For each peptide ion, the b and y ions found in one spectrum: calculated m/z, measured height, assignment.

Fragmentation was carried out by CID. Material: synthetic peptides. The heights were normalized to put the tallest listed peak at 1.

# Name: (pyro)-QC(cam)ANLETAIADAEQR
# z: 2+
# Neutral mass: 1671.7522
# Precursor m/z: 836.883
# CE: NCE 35
mass;Height;annotation
272.070;0.02;b2
303.178;0.06;y2
343.107;0.02;b3
401.706;0.01;y7^2
432.220;0.16;y3
437.225;0.03;y8^2
457.150;0.07;b4
487.749;0.02;y9^2
503.257;0.16;y4
552.270;0.04;y10^2
570.234;0.28;b5
608.812;0.02;y11^2
618.284;0.43;y5
665.833;0.03;y12^2
689.321;1.00;y6
699.277;0.18;b6
701.352;0.12;y13^2
781.367;0.03;y14^2
800.324;0.24;b7
802.405;0.41;y7
871.361;0.16;b8
873.442;0.17;y8
974.490;0.26;y9
984.445;0.69;b9
1055.483;0.34;b10
1103.533;0.18;y10
1170.510;0.04;b11
1216.617;0.02;y11
1241.547;0.11;b12
1370.589;0.05;b13
1498.648;0.03;b14

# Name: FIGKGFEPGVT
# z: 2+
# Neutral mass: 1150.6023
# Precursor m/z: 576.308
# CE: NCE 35
mass;Height;annotation
261.160;0.05;b2
373.208;0.31;y4
446.276;0.05;b4
467.245;0.02;b9^2
502.251;0.23;y5
503.298;0.12;b5
516.779;1.00;b10^2
649.319;0.03;y6
650.366;0.10;b6
706.341;0.02;y7
779.409;0.41;b7
891.457;0.21;y9
933.483;0.07;b9
1032.551;0.07;b10

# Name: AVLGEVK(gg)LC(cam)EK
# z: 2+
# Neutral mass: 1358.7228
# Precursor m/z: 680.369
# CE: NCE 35
mass;Height;annotation
276.155;0.02;y2
284.197;0.03;b3
341.218;0.02;b4
436.186;0.17;y3
445.742;0.02;y6^2
470.261;0.07;b5
510.263;0.02;y7^2
538.774;0.14;y8^2
549.270;0.22;y4
569.329;0.08;b6
595.316;1.00;y9^2
644.850;0.05;y10^2
791.408;0.30;y5
811.467;0.11;b7
890.476;0.22;y6
924.551;0.10;b8
1019.519;0.08;y7
1076.541;0.30;y8
1084.582;0.04;b9
1189.625;0.08;y9
1213.625;0.09;b10

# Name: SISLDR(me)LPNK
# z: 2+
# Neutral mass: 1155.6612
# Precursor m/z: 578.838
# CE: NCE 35
mass;Height;annotation
201.123;0.12;b2
261.156;0.07;y2
288.155;0.08;b3
321.208;0.03;y5^2
343.695;0.02;b6^2
358.208;0.32;y3
378.722;0.02;y6^2
400.237;0.01;b7^2
401.239;0.05;b4
435.264;0.12;y7^2
448.764;0.04;b8^2
471.293;0.13;y4
478.780;1.00;y8^2
505.785;0.04;b9^2
516.266;0.15;b5
535.322;0.12;y9^2
641.409;0.57;y5
686.383;0.15;b6
756.436;0.27;y6
799.467;0.77;b7
869.520;0.14;y7
896.520;0.12;b8
956.552;0.71;y8
1010.563;0.28;b9

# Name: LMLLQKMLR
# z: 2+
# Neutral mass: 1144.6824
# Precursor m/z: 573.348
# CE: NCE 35
mass;Height;annotation
175.119;0.03;y1
245.132;0.47;b2
288.203;0.06;y2
338.202;0.04;y5^2
358.216;0.37;b3
394.744;0.13;y6^2
419.243;0.04;y3
429.751;0.02;b7^2
451.286;1.00;y7^2
471.300;0.07;b4
486.293;0.07;b8^2
516.806;1.00;y8^2
547.338;0.50;y4
599.359;0.04;b5
675.397;0.82;y5
788.481;0.63;y6
858.494;0.04;b7
901.565;0.52;y7
1032.606;0.03;y8

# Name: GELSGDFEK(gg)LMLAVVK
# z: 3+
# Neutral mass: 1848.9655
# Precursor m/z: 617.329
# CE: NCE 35
mass;Height;annotation
187.071;0.03;b2
246.181;0.01;y2
300.155;0.05;b3
330.709;0.01;y6^2
345.250;0.04;y3
387.187;0.04;b4
416.287;0.07;y4
508.320;0.08;y8^2
529.371;0.15;y5
539.246;0.10;b9^2
559.236;0.04;b6
595.788;0.21;b10^2
646.376;0.04;y10^2
660.411;0.18;y6
661.308;0.15;b11^2
703.889;0.04;y11^2
706.304;0.02;b7
717.850;0.04;b12^2
732.400;0.21;y12^2
753.369;0.05;b13^2
773.495;0.06;y7
775.916;0.33;y13^2
802.903;0.08;b14^2
832.458;1.00;y14^2
835.347;0.06;b8
852.437;0.05;b15^2
1077.485;0.01;b9
1190.569;0.01;b10

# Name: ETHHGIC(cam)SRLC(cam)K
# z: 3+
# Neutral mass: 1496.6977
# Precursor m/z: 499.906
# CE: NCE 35
mass;Height;annotation
412.199;0.12;y6^2
565.781;1.00;y9^2
634.311;0.38;y10^2
675.321;0.25;b6
676.303;0.38;b11^2

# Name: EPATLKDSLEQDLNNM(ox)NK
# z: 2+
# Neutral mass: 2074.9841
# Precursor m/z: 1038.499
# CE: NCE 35
mass;Height;annotation
522.234;0.10;y4
636.277;0.19;y5
749.361;0.57;y6
755.393;0.14;b7
782.867;0.05;y13^2
839.409;0.10;y14^2
842.425;0.05;b8
864.388;0.24;y7
889.933;0.29;y15^2
908.425;0.05;b16^2
925.452;0.33;y16^2
955.509;0.14;b9
965.447;0.10;b17^2
973.978;1.00;y17^2
992.447;0.33;y8
1084.552;0.10;b10
1121.489;0.29;y9
1212.611;0.05;b11
1234.573;0.10;y10
1321.605;0.38;y11
1327.638;0.29;b12
1436.632;0.38;y12
1440.722;0.10;b13
1564.727;0.14;y13

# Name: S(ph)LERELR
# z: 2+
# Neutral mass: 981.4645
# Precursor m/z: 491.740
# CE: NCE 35
mass;Height;annotation
175.119;0.10;y1
281.090;0.01;b2
287.177;0.32;y4^2
288.203;1.00;y2
351.698;0.56;y5^2
408.240;0.87;y6^2
417.246;0.08;y3
566.233;0.05;b4
573.347;0.02;y4
695.276;0.53;b5
808.360;0.06;b6

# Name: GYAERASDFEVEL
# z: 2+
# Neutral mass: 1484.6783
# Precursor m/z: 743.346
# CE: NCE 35
mass;Height;annotation
261.145;0.04;y2
360.213;0.04;y3
489.255;0.03;y4
499.222;0.01;b9^2
563.744;0.07;b10^2
577.273;0.05;b5
597.786;0.02;y10^2
613.278;0.30;b11^2
633.304;0.03;y11^2
636.324;0.05;y5
648.310;0.04;b6
677.799;1.00;b12^2
714.836;0.02;y12^2
735.342;0.06;b7
838.383;0.01;y7
850.369;0.10;b8
909.420;0.01;y8
997.437;0.12;b9
1126.480;0.17;b10
1225.548;0.40;b11
1354.591;0.02;b12

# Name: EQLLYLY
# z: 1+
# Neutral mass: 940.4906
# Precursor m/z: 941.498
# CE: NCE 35
mass;Height;annotation
295.165;0.01;y2
371.193;0.03;b3
458.229;0.05;y3
484.277;0.07;b4
571.313;0.01;y4
647.340;0.43;b5
684.397;0.04;y5
760.424;1.00;b6
812.455;0.02;y6